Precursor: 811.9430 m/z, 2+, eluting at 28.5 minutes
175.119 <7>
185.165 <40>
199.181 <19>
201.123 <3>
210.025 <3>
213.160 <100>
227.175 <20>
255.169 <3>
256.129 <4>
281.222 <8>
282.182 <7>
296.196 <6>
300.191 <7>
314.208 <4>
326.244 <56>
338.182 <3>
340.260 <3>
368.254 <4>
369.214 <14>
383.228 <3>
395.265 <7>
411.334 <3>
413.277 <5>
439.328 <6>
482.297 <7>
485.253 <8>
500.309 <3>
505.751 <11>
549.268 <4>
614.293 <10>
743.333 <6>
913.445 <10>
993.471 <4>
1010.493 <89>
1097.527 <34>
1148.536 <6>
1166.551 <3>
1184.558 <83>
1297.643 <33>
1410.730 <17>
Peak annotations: 175.119 (y1 +R), 338.182 (y2 +Y), 485.253 (y3 +F), 614.293 (y4 +E), 743.333 (y5 +E), 913.445 (y7 +GL), 1010.493 (y8 +P), 505.751 (y8++), 1097.527 (y9 +S), 549.268 (y9++), 1184.558 (y10 +S), 1297.643 (y11 +L), 1410.730 (y12 +L), 213.160 (b2 +VL), 326.244 (b3 +L), 439.328 (b4 +L), 993.471 (y8-NH3), 1166.551 (y10-H2O), 185.165 (a2), 411.334 (a4), 199.181 (LL-CO internal), 201.123 (LS internal), 227.175 (LL internal), 296.196 (LLS-H2O internal), 314.208 (LLS internal), 340.260 (LLL internal)
Best hit: VLLLSSPGLEEFYR
Probability correct: 99%
Formula: C76H119N17O22 | Calculated monoisotopic mass: 1621.8716 Da | Matched intensity: 88% | Source protein: Cell cycle and apoptosis regulator protein 2 (Ccar2, Q8VDP4) | Residues: 310-323 | Organism: Mus musculus | Measured neutral mass: 1621.871 Da | Order not shown by the fragments: V1-L2, G8-L9

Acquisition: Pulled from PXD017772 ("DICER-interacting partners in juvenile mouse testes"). Biological source: Mus musculus. Conditions of this sample: material: testis lysate; time: 17-18 days postpartum; treatment: anti-DICER immunoprecipitation; extract: immunoprecipitate, on-bead trypsin digest. The enzyme used for digestion was trypsin. Measured on Q Exactive HF-X (HCD).